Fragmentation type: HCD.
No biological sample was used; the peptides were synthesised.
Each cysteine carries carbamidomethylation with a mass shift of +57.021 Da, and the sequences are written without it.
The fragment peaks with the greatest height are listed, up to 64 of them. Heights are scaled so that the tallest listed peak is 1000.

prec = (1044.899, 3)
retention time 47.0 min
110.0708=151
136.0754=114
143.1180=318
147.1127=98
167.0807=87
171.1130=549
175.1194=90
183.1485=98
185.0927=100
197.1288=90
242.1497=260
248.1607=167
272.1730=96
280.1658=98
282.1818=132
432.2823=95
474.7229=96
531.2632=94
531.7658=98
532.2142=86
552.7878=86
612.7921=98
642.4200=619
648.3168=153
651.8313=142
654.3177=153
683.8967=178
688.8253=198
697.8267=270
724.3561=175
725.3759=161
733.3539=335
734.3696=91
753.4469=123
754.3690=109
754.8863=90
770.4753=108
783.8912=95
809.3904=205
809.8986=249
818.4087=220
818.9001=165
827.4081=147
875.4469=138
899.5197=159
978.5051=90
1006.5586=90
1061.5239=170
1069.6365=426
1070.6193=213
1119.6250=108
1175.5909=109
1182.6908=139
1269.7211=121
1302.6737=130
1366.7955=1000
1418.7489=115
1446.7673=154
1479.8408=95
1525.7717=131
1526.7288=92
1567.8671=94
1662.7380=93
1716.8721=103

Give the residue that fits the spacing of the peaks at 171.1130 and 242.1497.
A difference of 71.0367 is observed; it matches alanine (A), residue mass 71.0371.

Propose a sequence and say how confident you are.
AVAPTMSLHGSHLYTSLPSLGLEQPLALTK
Posterior probability: 0.99

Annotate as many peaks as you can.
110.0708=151 [Imm-H]
136.0754=114 [Imm-Y]
143.1180=318 [a2]
147.1127=98 [y1]
167.0807=87 [PS-H2O internal]
171.1130=549 [b2]
175.1194=90 [none]
183.1485=98 [none]
185.0927=100 [PS internal]
197.1288=90 [none]
242.1497=260 [b3]
248.1607=167 [y2]
272.1730=96 [none]
280.1658=98 [none]
282.1818=132 [PLA internal]
432.2823=95 [y4]
474.7229=96 [none]
531.2632=94 [none]
531.7658=98 [none]
532.2142=86 [none]
552.7878=86 [none]
612.7921=98 [none]
642.4200=619 [y6]
648.3168=153 [none]
651.8313=142 [b13^2]
654.3177=153 [none]
683.8967=178 [y13^2]
688.8253=198 [none]
697.8267=270 [none]
724.3561=175 [b14-H2O^2]
725.3759=161 [none]
733.3539=335 [none]
734.3696=91 [none]
753.4469=123 [y7-NH3]
754.3690=109 [none]
754.8863=90 [none]
770.4753=108 [y7]
783.8912=95 [b15^2]
809.3904=205 [none]
809.8986=249 [none]
818.4087=220 [b16-H2O^2]
818.9001=165 [none]
827.4081=147 [b16^2]
875.4469=138 [none]
899.5197=159 [y8]
978.5051=90 [none]
1006.5586=90 [none]
1061.5239=170 [none]
1069.6365=426 [y10]
1070.6193=213 [none]
1119.6250=108 [none]
1175.5909=109 [none]
1182.6908=139 [none]
1269.7211=121 [none]
1302.6737=130 [b13]
1366.7955=1000 [y13]
1418.7489=115 [none]
1446.7673=154 [none]
1479.8408=95 [none]
1525.7717=131 [none]
1526.7288=92 [none]
1567.8671=94 [none]
1662.7380=93 [none]
1716.8721=103 [none]

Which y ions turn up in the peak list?
y1, y2, y4, y6, y7, y8, y10 and y13.

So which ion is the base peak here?
The peak at m/z 1366.7955 is the ion y13, which here means the last 13 residues (PSLGLEQPLALTK), charge 1+.